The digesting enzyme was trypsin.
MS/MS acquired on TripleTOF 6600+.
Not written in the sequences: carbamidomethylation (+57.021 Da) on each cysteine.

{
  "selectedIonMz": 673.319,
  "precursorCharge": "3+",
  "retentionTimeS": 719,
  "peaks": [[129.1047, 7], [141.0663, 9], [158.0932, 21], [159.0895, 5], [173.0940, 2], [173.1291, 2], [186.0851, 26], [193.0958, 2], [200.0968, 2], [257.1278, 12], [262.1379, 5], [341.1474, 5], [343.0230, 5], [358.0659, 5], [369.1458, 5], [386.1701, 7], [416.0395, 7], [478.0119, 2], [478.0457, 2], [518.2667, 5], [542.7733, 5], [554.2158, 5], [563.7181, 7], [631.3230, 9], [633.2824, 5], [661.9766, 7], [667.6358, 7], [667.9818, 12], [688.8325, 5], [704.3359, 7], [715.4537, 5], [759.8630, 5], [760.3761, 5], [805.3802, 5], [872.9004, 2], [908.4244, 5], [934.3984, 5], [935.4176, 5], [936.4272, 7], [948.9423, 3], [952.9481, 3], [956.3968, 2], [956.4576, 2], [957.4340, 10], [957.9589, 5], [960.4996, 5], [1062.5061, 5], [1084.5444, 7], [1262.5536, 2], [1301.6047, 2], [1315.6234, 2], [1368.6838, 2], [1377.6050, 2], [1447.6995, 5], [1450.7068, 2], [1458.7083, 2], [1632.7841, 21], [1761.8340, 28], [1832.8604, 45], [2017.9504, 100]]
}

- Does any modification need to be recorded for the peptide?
  None.

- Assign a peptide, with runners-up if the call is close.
  NAAENAADKAKETADNAADK, probability 99%

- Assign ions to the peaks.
    158.0932 a(2)
  173.0940 TA internal
  186.0851 b(2)
  257.1278 b(3)
  262.1379 y(2)
  369.1458 b(4)-NH3
  386.1701 b(4)
  518.2667 y(5)
  542.7733 b(11)(2+)
  554.2158 b(6)-NH3
  631.3230 y(12)(2+)
  633.2824 y(6)
  667.6358 prec-NH3(3+)
  688.8325 y(13)(2+)
  759.8630 y(15)(2+)
  805.3802 y(8)
  872.9004 y(17)-NH3(2+)
  908.4244 y(18)-NH3(2+)
  934.3984 y(9)
  936.4272 b(19)(2+)
  956.4576 b(10)
  1062.5061 y(10)
  1084.5444 b(11)
  1447.6995 y(14)
  1632.7841 y(16)
  1761.8340 y(17)
  1832.8604 y(18)
  2017.9504 prec